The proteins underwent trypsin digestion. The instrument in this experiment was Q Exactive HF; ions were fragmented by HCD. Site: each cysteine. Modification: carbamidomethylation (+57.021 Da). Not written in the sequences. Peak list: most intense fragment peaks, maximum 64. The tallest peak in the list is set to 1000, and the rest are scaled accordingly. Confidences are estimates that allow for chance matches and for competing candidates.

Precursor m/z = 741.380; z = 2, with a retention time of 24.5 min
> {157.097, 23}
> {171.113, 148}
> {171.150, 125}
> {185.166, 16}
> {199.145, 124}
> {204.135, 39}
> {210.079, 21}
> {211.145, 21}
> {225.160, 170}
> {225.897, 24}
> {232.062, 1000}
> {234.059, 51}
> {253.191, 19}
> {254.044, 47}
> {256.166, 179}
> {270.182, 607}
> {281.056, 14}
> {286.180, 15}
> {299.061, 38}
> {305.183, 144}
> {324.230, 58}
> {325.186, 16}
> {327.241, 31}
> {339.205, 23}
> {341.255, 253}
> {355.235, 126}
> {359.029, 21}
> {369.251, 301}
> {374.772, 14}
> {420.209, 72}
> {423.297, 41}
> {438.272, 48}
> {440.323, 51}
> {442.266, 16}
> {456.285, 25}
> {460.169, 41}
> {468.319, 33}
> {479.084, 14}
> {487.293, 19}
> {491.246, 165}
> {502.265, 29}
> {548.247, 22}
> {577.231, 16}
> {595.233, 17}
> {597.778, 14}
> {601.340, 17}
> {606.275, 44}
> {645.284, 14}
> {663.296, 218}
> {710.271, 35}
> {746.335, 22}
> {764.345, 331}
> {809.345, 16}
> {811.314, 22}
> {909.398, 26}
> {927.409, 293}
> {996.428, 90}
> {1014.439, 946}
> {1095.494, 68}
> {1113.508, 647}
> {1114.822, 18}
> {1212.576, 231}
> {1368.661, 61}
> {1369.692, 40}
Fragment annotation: 157.097 int. GV; 171.113 b2+; 171.150 int. VV-CO; 199.145 int. VV; 204.135 y2+; 256.166 int. GVV; 270.182 b3+; 305.183 y3+; 341.255 a4+; 355.235 int. GVVV; 369.251 b4+; 420.209 y4+; 440.323 a5+; 468.319 b5+; 491.246 y5+; 606.275 y6+; 645.284 y7-H2O+; 663.296 y7+; 746.335 y8-H2O+; 764.345 y8+; 909.398 y9-H2O+; 927.409 y9+; 996.428 y10-H2O+; 1014.439 y10+; 1095.494 y11-H2O+; 1113.508 y11+; 1212.576 y12+; 1368.661 y14+
Top hit: IGVVVSYTGDADTGK
Est. probability: 0.99
Alternatives: none in contention
Mods: none; Chemical formula: C64H104N16O24; Calculated mass: 1480.7409 Da; Matched intensity: 72%; Bond coverage: 13 of 14; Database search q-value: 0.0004; Neutral mass: 1480.745 Da